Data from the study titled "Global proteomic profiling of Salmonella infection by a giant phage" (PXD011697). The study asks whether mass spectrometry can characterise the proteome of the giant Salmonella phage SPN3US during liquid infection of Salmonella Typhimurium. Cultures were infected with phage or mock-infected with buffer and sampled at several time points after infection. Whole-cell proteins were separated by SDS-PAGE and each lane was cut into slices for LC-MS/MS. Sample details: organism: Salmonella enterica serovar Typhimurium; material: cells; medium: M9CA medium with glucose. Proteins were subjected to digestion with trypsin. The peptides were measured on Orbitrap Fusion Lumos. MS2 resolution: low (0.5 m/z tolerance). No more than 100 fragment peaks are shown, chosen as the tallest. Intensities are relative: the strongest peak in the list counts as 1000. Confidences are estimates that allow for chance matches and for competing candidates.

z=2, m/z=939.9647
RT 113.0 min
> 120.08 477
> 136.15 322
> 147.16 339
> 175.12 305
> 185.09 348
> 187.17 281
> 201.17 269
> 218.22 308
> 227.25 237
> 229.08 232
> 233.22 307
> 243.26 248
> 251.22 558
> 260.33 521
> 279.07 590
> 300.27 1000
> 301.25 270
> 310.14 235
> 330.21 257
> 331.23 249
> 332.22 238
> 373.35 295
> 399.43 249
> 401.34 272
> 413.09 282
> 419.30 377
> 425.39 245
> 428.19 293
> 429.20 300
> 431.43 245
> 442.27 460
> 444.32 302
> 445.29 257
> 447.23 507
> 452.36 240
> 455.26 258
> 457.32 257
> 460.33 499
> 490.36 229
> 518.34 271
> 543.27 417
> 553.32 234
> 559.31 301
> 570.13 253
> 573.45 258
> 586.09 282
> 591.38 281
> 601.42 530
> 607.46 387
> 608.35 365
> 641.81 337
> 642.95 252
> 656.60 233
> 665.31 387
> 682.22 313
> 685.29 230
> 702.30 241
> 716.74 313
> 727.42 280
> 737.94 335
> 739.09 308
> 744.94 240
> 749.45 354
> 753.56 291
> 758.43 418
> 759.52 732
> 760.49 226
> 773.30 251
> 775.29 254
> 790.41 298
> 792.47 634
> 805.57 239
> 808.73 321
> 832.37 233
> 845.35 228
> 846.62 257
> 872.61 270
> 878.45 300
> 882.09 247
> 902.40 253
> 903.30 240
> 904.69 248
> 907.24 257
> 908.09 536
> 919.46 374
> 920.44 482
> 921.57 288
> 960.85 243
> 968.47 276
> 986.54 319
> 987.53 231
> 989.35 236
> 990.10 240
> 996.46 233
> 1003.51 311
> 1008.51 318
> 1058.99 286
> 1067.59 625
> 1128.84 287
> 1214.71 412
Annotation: 147.16 [y1 +K] | 260.33 [y2 +L] | 373.35 [y3 +L] | 460.33 [y4 +S] | 607.46 [y5 +F] | 792.47 [y7 +NA] | 920.44 [y8 +Q] | 1067.59 [y9 +M(ox)] | 1214.71 [y10 +F] | 790.41 [y13++ +FAM(ox)] | 904.69 [y15++ +DL] | 187.17 [b2 +AD] | 300.27 [b3 +L] | 447.23 [b4 +F] | 518.34 [b5 +A] | 665.31 [b6 +M(ox)] | 429.20 [b4-H2O] | 419.30 [a4] | 490.36 [a5] | 120.08 [F immonium] | 921.57 [y8 isotope]
Putative peptide: ADLFAM(ox)FM(ox)QNAFSLLK
Probability: 90%
Other candidates: nothing close
Mods: oxidation on M6 and oxidation on M8 | Chemical formula: C86H131N19O24S2 | Bond coverage: 14 of 15 | Neutral mass: 1877.915 Da